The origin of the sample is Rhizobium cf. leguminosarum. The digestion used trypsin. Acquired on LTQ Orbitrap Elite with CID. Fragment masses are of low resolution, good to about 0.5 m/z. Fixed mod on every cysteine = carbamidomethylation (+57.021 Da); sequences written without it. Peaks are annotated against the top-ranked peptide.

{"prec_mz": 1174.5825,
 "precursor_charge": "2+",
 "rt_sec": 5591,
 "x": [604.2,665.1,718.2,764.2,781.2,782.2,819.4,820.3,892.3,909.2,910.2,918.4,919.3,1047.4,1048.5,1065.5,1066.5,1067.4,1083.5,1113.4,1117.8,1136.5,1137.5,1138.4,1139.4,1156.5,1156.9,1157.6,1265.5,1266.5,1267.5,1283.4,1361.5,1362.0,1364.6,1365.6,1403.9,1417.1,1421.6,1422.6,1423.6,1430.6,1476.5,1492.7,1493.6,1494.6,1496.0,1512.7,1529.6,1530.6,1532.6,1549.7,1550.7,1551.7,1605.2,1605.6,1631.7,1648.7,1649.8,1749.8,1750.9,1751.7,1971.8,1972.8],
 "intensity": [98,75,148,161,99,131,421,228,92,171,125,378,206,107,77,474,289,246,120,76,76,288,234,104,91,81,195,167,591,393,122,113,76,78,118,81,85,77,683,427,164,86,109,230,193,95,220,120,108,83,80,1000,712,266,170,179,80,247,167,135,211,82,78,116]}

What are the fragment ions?
y5+: 604.2
y6+ +N: 718.2
y7+ +T: 819.4
y8+ +V: 918.4
y9+ +F: 1065.5
y10+ +A: 1136.5
y11+ +E: 1265.5
y12+ +V: 1364.6
y13+ +G: 1421.6
y14+ +A: 1492.7
y15+ +G: 1549.7
y16+ +V: 1648.7
y17+ +T: 1749.8
b11+: 1083.5
b13+ +EA: 1283.4
b14+ +F: 1430.6
b15+ +V: 1529.6
b19+: 1971.8
y9-H2O+: 1047.4
y15-NH3+: 1532.6
y16-NH3+: 1631.7
b7-H2O+: 781.2
b7-NH3+: 782.2
b9-H2O+: 909.2
y7+ M+1: 820.3
y8+ M+1: 919.3
y9+ M+1: 1066.5
y10+ M+1: 1137.5
y11+ M+1: 1266.5
y12+ M+1: 1365.6
y13+ M+1: 1422.6
y14+ M+1: 1493.6
b15+ M+1: 1530.6
y15+ M+1: 1550.7
y16+ M+1: 1649.8
b19+ M+1: 1972.8

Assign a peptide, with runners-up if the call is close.
TNYGYTVGAGVEAFVTNNITTR
Match confidence: 99%
Could also be: none

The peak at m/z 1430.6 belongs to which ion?
The ion observed at m/z 1430.6 is b14+. It represents the first 14 residues (TNYGYTVGAGVEAF), charge 1+.

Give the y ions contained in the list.
y5, y6, y7, y8, y9, y10, y11, y12, y13, y14, y15, y16 and y17.

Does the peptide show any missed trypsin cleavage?
No site was missed.